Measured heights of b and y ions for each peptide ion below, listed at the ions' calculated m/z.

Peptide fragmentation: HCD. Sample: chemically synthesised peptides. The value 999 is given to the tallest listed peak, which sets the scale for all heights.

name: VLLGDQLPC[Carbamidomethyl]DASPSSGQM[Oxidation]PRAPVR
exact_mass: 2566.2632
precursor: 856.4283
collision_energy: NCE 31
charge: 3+
peaks:
  175.119: 256  # y(1)
  213.160: 415  # b(2)
  326.244: 88  # b(3)
  514.277: 68  # y(9)^2
  626.351: 152  # b(6)
  649.835: 140  # y(12)^2
  693.351: 116  # y(13)^2
  728.870: 420  # y(14)^2
  739.435: 81  # b(7)
  786.383: 107  # y(15)^2
  866.399: 81  # y(16)^2
  914.925: 999  # y(17)^2
  971.467: 87  # y(18)^2
  1093.010: 53  # y(20)^2
  1114.579: 74  # y(10)
  1121.521: 140  # y(21)^2
  1385.695: 68  # y(13)

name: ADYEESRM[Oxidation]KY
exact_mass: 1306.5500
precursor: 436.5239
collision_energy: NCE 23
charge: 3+
peaks:
  182.081: 16  # y(1)
  187.071: 161  # b(2)
  310.176: 3  # y(2)
  350.135: 8  # b(3)
  350.676: 25  # y(5)^2
  415.197: 66  # y(6)^2
  457.212: 3  # y(3)
  479.177: 3  # b(4)
  479.719: 174  # y(7)^2
  561.250: 999  # y(8)^2
  563.745: 7  # b(9)^2
  613.313: 3  # y(4)
  618.764: 578  # y(9)^2
  700.345: 13  # y(5)
  829.387: 24  # y(6)
  958.430: 8  # y(7)

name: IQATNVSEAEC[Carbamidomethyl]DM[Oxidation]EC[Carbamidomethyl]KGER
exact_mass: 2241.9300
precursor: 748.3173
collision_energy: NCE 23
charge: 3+
peaks:
  175.119: 8  # y(1)
  242.150: 344  # b(2)
  313.187: 89  # b(3)
  361.183: 10  # y(3)
  414.235: 14  # b(4)
  463.197: 4  # y(7)^2
  489.278: 3  # y(4)
  520.710: 3  # y(8)^2
  528.278: 9  # b(5)
  600.726: 11  # y(9)^2
  627.346: 27  # b(6)
  649.309: 7  # y(5)
  665.247: 4  # y(10)^2
  700.766: 32  # y(11)^2
  765.287: 28  # y(12)^2
  778.351: 3  # y(6)
  808.803: 238  # y(13)^2
  858.337: 68  # y(14)^2
  915.359: 98  # y(15)^2
  925.387: 8  # y(7)
  965.882: 208  # y(16)^2
  970.395: 35  # b(17)^2
  1001.401: 999  # y(17)^2
  1040.414: 3  # y(8)
  1065.430: 66  # y(18)^2
  1200.444: 7  # y(9)
  1329.487: 3  # y(10)
  1400.524: 5  # y(11)
  1616.599: 4  # y(13)

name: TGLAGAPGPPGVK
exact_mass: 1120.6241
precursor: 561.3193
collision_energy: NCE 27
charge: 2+
peaks:
  147.113: 16  # y(1)
  159.076: 57  # b(2)
  272.160: 268  # b(3)
  303.203: 10  # y(3)
  326.195: 54  # y(7)^2
  343.198: 92  # b(4)
  361.713: 6  # y(8)^2
  400.219: 41  # b(5)
  425.743: 7  # y(10)^2
  471.256: 150  # b(6)
  482.285: 20  # y(11)^2
  497.308: 61  # y(5)
  510.795: 6  # y(12)^2
  554.330: 41  # y(6)
  568.309: 5  # b(7)
  625.330: 2  # b(8)
  651.382: 999  # y(7)
  722.420: 90  # y(8)
  779.441: 483  # y(9)
  819.436: 2  # b(10)
  850.478: 408  # y(10)
  876.457: 2  # b(11)
  963.562: 18  # y(11)
  975.526: 9  # b(12)
  1020.584: 8  # y(12)

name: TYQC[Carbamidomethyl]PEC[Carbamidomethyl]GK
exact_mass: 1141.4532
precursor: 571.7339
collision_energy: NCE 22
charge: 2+
peaks:
  147.113: 14  # y(1)
  204.134: 62  # y(2)
  247.107: 4  # y(4)^2
  265.118: 489  # b(2)
  295.634: 27  # y(5)^2
  364.165: 73  # y(3)
  393.177: 246  # b(3)
  439.678: 999  # y(7)^2
  493.208: 21  # y(4)
  521.210: 193  # y(8)^2
  553.208: 200  # b(4)
  590.260: 622  # y(5)
  650.260: 6  # b(5)
  750.291: 720  # y(6)
  779.303: 27  # b(6)
  878.349: 763  # y(7)
  939.333: 27  # b(7)
  996.355: 13  # b(8)
  1041.413: 17  # y(8)

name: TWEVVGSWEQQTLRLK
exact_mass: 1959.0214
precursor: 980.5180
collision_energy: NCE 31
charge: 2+
peaks:
  147.113: 114  # y(1)
  260.197: 89  # y(2)
  288.134: 595  # b(2)
  416.298: 48  # y(3)
  417.177: 888  # b(3)
  516.245: 322  # b(4)
  529.382: 45  # y(4)
  630.430: 70  # y(5)
  644.854: 26  # y(10)^2
  673.365: 107  # y(11)^2
  722.899: 83  # y(12)^2
  758.488: 99  # y(6)
  772.433: 70  # y(13)^2
  836.954: 112  # y(14)^2
  886.547: 194  # y(7)
  907.465: 32  # b(15)^2
  929.994: 28  # y(15)^2
  945.446: 33  # b(8)
  1015.589: 160  # y(8)
  1201.669: 205  # y(9)
  1288.701: 233  # y(10)
  1345.722: 999  # y(11)
  1444.791: 523  # y(12)
  1543.859: 178  # y(13)
  1672.902: 144  # y(14)